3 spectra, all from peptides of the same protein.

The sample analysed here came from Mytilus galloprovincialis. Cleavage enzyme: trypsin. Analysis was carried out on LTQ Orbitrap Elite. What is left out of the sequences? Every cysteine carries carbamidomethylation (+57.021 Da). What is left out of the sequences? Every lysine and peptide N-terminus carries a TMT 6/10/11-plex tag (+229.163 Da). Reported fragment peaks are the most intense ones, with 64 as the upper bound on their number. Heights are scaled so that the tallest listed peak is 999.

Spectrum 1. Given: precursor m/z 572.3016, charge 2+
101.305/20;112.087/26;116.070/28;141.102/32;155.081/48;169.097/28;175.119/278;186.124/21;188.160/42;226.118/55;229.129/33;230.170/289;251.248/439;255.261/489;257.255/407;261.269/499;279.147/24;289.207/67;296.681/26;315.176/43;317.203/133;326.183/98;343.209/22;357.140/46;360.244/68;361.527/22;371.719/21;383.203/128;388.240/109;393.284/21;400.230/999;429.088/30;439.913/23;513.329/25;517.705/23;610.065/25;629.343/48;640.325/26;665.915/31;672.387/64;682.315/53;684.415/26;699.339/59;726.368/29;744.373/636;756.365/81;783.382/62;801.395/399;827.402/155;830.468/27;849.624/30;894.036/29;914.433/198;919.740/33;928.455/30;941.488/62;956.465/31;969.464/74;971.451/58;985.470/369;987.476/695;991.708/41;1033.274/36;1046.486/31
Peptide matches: {"SAGPSDGPAR": "99%"}
Annotated peaks:
  175.12 y1
  343.21 y3
  400.23 y4
  699.34 y7
  756.37 y8
  827.40 y9
  317.20 b1
  388.24 b2
  629.34 b5
  744.37 b6
  801.40 b7
  229.13 y2-NH3
  326.18 y3-NH3
  383.20 y4-NH3
  682.32 y7-NH3
  726.37 b6-H2O
  783.38 b7-H2O
  289.21 a1
  360.24 a2
  141.10 PA-CO internal
  155.08 GP internal
  169.10 PA internal
  226.12 AGP internal
  357.14 GPSD internal
  112.09 immonium R-NH3
  230.17 tag ion

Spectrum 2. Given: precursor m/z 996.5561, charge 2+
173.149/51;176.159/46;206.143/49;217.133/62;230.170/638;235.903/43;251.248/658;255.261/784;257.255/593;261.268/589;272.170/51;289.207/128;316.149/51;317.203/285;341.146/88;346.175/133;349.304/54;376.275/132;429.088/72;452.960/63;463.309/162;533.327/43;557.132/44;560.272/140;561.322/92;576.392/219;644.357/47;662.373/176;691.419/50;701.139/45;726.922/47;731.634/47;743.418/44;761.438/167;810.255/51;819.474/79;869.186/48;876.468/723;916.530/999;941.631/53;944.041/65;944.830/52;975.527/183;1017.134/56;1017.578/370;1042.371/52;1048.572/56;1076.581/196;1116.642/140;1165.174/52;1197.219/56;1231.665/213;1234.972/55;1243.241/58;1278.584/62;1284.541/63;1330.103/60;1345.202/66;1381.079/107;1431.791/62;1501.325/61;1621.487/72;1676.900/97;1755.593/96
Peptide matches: {"SPFTVDVTPGADLSK": "99%"}
Annotated peaks:
  376.28 y1
  463.31 y2
  576.39 y3
  691.42 y4
  819.47 y6
  916.53 y7
  1017.58 y8
  1116.64 y9
  1231.67 y10
  1431.79 y12
  317.20 b1
  561.32 b3
  662.37 b4
  761.44 b5
  876.47 b6
  975.53 b7
  1076.58 b8
  644.36 b4-H2O
  289.21 a1
  533.33 a3
  316.15 TVD internal
  341.15 PGAD internal
  346.18 PFT internal
  560.27 PFTVD internal
  230.17 tag ion

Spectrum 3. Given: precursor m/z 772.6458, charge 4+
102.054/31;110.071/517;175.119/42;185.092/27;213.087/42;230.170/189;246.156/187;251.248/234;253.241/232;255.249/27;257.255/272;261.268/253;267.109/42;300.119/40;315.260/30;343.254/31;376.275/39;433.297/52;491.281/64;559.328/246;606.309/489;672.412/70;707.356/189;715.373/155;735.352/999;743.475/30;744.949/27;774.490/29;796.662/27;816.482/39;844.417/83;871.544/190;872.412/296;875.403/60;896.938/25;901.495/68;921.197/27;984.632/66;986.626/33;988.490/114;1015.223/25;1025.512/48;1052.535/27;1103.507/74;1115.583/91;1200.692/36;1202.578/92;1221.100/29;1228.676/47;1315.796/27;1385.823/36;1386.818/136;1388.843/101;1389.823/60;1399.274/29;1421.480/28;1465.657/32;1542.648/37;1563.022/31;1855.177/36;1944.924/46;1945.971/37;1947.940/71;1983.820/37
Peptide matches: {"FNDEHIPDSPFKVDICPSIGDAR": "99%"}
Annotated peaks:
  175.12 y1
  246.16 y2
  715.37 y7
  875.40 y8
  988.49 y9
  1103.51 y10
  1202.58 y11
  491.28 b2
  606.31 b3
  735.35 b4
  872.41 b5
  707.36 a4
  844.42 a5
  185.09 SP internal
  213.09 PD internal
  267.11 EH internal
  300.12 PDS internal
  816.48 PFKVD internal
  901.50 PDSPFK internal
  102.05 immonium E
  110.07 immonium H
  230.17 tag ion

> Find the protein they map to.
Calponin-homology (CH) domain-containing protein (MGAL_10B092334B, A0A8B6CEG0).